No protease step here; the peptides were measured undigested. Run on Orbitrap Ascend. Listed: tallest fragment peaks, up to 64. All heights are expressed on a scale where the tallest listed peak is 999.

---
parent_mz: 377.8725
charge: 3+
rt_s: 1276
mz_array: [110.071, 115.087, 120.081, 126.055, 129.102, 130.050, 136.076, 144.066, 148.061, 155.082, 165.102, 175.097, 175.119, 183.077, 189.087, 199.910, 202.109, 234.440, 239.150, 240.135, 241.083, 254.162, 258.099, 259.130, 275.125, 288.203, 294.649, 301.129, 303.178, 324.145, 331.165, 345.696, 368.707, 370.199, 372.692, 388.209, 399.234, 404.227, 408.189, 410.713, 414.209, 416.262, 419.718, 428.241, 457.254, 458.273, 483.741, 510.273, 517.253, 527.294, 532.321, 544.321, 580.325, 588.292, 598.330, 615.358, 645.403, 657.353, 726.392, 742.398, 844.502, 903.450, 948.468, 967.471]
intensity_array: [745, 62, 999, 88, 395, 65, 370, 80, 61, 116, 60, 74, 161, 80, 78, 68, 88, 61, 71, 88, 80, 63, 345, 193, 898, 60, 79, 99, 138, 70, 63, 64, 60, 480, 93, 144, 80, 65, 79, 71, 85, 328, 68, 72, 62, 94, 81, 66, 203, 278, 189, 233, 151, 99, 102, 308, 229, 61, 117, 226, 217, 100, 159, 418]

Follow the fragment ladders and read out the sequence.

Precursor neutral mass is 1130.596 Da (m/z 377.8725, charge state 3+).

y-ion series, C-terminus onward, starting at 19.018 (water plus a proton):
y2 288.203: +269.185 = a gap that fits L/I + R (order open)
y3 416.262: +128.059 = Q
y4 544.321: +128.059 = Q
y5 615.358: +71.037 = A
The last y ion falls 516.24 short of MH+, which corresponds to a gap that this step does not resolve

With a proton (1.007) as the starting point, the b ladder from the N-terminus reads:
b2 275.125: +274.118 = maybe H + H
b3 388.209: +113.084 = L/I
b4 517.253: +129.044 = E
b5 588.292: +71.039 = A

Combined: <274.118>LEAQQ<269.185>. These steps give only the mass of each gap. Mass does not tell L from I, so L stands for either.

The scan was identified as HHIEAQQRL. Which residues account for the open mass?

- HH: calculated 274.118, observed 274.118
- RL: calculated 269.185, observed 269.185
Total: 1130.594 Da calculated, 1130.596 Da from the precursor.

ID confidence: firm
Peak labels:
ion	m/z
y2	288.203
y3	416.262
y4	544.321
y5	615.358
b2	275.125
b3	388.209
b4	517.253
b4^2	259.130
b5	588.292
b5^2	294.649
y3-NH3	399.234
y4-NH3	527.294
y5-NH3	598.330
y6-H2O	726.392
b3-H2O	370.199
immonium H	110.071